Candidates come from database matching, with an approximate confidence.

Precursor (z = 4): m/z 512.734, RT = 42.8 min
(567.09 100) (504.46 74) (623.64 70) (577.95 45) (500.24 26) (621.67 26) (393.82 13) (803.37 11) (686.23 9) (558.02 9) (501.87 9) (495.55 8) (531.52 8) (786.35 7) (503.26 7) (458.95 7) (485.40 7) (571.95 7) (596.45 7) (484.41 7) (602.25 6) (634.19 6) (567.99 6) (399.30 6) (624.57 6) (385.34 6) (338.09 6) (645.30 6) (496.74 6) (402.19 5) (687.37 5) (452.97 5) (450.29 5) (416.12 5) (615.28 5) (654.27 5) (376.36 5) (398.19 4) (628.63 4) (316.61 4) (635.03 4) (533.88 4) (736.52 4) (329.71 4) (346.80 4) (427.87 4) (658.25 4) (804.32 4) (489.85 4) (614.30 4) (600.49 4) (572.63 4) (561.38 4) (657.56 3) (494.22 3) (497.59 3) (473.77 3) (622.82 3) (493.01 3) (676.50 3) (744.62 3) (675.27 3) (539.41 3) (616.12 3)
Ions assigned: y8++ = 531.52 | y9++ = 567.09 | y10++ = 623.64 | y14+++ = 577.95 | y15+++ = 621.67 | b5 = 675.27 | b6 = 803.37 | y9-H2O++ = 558.02 | b6 M+1 = 804.32
Peptide candidates: {"WMDQNQLADKEEFEHK": 0.99}
Formula: C89H130N24O30S
Intensity explained: 42%
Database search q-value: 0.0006
Order not shown by the fragments: D3-N5, D9-K16

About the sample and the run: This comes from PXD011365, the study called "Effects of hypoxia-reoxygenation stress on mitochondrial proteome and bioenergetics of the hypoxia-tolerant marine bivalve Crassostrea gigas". Organism: Magallana gigas. Experimental condition: material: gill mitochondria. The digest was prepared with trypsin. Tandem mass spectra were obtained by CID. Low-resolution MS/MS; allow 0.5 m/z on fragment masses.